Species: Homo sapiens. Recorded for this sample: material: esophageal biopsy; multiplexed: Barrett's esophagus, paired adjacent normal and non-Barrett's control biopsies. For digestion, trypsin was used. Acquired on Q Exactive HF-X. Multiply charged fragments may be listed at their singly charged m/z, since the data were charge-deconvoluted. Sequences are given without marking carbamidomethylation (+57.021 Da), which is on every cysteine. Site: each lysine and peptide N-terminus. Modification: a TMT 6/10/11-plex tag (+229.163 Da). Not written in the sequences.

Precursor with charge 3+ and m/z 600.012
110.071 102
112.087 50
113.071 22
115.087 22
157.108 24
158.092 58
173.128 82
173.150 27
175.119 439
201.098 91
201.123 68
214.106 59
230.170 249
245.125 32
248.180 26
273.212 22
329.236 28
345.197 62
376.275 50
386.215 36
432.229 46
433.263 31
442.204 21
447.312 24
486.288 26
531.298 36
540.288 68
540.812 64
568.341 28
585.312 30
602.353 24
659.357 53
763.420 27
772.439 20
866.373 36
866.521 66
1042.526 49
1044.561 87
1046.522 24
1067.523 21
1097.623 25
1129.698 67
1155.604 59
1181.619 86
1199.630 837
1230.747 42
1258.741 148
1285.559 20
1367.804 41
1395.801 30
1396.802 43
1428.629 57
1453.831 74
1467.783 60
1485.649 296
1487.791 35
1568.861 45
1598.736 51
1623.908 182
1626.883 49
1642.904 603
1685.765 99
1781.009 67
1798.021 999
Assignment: DSVQLKEHLDR (0.99)
Monoisotopic mass: 1797.0150 Da
Explained intensity: 45%
Backbone bonds with an ion: 9 of 10
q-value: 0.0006
Source protein: Protein Niban 1 (NIBAN1, Q9BZQ8)
Position in protein: 385-395
Order not fixed by the main ion series: L9-D10
Marked peaks: [(175.119, "y1"), (540.288, "y4"), (1453.831, "y10"), (345.197, "b1"), (432.229, "b2"), (531.298, "b3"), (659.357, "b4"), (772.439, "b5"), (1129.698, "b6"), (1258.741, "b7"), (1395.801, "b8"), (1623.908, "b10"), (157.108, "y1-18"), (158.092, "y1-17"), (1230.747, "a7"), (1367.804, "a8"), (1798.021, "prec"), (110.071, "Imm-H"), (112.087, "Imm-R-17"), (230.170, "cleaved tag"), (1396.802, "b8 M+1")]